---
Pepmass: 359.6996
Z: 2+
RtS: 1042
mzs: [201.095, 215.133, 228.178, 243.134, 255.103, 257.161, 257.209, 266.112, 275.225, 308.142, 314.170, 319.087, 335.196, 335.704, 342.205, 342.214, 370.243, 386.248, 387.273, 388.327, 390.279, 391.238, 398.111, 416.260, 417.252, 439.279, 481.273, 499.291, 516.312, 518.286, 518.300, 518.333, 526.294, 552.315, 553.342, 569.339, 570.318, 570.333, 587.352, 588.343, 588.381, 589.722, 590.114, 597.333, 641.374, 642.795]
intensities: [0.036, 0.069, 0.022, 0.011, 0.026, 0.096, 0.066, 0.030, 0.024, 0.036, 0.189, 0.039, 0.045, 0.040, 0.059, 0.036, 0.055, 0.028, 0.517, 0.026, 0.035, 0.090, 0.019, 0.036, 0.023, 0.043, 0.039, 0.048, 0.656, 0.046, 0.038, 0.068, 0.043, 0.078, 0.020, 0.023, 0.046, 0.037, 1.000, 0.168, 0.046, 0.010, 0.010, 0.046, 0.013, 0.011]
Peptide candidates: {"MAAANLK": "75%", "something unlisted": "25%"}
Observed mass: 717.385 Da
Peak assignments: y5-NH3 at 499.291, y5 at 516.312, y6-NH3 at 570.318, y6 at 587.352

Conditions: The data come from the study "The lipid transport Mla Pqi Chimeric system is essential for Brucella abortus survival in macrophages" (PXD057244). Biological source: Brucella abortus. Sample conditions: material: cell lysate; extract: Strep-tag affinity pull-down of MpcA (MagStrep XT beads). The sample was digested using trypsin. Recorded on timsTOF Pro.